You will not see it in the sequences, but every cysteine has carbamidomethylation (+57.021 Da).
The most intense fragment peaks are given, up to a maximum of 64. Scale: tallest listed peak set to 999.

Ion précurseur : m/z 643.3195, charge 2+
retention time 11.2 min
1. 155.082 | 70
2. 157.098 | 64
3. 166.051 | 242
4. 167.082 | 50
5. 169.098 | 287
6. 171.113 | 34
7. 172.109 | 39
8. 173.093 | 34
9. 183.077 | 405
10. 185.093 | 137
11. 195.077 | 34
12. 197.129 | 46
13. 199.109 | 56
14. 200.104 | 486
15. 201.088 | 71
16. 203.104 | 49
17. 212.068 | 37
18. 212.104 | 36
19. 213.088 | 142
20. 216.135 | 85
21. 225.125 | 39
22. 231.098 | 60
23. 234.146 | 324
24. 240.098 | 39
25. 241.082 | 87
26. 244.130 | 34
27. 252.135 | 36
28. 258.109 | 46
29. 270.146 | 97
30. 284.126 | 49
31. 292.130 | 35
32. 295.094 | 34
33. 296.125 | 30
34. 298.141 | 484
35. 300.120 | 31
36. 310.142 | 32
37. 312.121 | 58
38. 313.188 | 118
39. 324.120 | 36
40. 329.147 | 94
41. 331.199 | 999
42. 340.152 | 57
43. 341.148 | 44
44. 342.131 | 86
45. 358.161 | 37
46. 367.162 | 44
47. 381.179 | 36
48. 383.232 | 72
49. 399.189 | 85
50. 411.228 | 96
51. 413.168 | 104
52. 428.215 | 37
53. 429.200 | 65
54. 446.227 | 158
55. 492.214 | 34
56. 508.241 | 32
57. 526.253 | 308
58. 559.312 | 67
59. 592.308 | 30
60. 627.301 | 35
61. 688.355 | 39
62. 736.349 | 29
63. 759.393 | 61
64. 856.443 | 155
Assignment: AQETPAEIDPSK [firm, 99%]
Modifications: none | Formula: C54H88N14O22 | Calculated mass: 1284.6198 Da | Precursor error: +3.6 ppm | Share of listed intensity explained: 81% | Order taken from the database: A1-Q2, S11-K12
Labelled peaks: int(PS-CO) = 157.098; int(PS-H2O) = 167.082; int(PA) = 169.098; int(TP-CO) = 171.113; a2 = 172.109; int(AE-CO) = 173.093; b2-NH3 = 183.077; int(PS) = 185.093; int(TP) = 199.109; b2 = 200.104; int(AE) = 201.088; int(ET-CO) = 203.104; int(DP) = 213.088; y2-H2O = 216.135; int(ET) = 231.098; y2 = 234.146; int(QE-H2O) = 240.098; int(TPA-H2O) = 252.135; int(QE) = 258.109; int(TPA) = 270.146; int(PAE) = 298.141; int(DPS) = 300.120; b3-NH3 = 312.121; y3-H2O = 313.188; b3 = 329.147; y3 = 331.199; int(EID-H2O) = 340.152; int(EID) = 358.161; int(ETPA) = 399.189; int(PAEI) = 411.228; b4-NH3 = 413.168; y4-H2O = 428.215; y4-NH3 = 429.200; y4 = 446.227; int(PAEID) = 526.253; y5 = 559.312; y6 = 688.355; y7 = 759.393; y8 = 856.443

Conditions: Organisms in this study: Capra hircus and Ovis aries. Digestion was done with trypsin. Instrument used: Q Exactive.